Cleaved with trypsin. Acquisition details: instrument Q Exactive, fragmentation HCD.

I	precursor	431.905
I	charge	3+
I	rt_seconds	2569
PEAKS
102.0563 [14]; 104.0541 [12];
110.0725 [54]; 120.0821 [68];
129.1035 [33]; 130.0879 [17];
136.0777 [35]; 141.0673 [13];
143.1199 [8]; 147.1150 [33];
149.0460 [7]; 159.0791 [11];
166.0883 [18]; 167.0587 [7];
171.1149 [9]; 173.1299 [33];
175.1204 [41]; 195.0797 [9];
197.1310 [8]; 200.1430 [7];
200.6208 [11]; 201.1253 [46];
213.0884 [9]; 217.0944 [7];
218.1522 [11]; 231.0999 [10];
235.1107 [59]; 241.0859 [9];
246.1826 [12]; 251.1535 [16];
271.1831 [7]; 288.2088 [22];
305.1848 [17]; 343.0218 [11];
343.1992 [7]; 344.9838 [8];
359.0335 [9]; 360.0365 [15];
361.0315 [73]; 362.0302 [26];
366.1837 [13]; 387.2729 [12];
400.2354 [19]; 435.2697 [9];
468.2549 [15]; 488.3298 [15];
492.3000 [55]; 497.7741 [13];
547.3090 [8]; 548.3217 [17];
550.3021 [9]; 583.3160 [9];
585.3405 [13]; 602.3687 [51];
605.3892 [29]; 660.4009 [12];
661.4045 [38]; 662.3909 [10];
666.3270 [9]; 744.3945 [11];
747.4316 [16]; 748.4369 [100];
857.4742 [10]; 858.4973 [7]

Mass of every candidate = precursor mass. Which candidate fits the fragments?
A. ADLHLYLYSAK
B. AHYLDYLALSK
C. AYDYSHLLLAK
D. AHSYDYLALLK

Candidate A. Ion types: b and y; matched: 7 for A, 1 for B, 3 for C and 1 for D.

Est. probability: 0.99
Fragment matches:
mz,ion
147.12,y1
218.15,y2
305.18,y3
468.25,y4
744.39,y6
857.47,y7
497.77,y8²⁺
550.30,b5
129.10,y1-H2O
130.09,y1-NH3
201.13,y2-NH3
159.08,a2
110.07,imm H
136.08,imm Y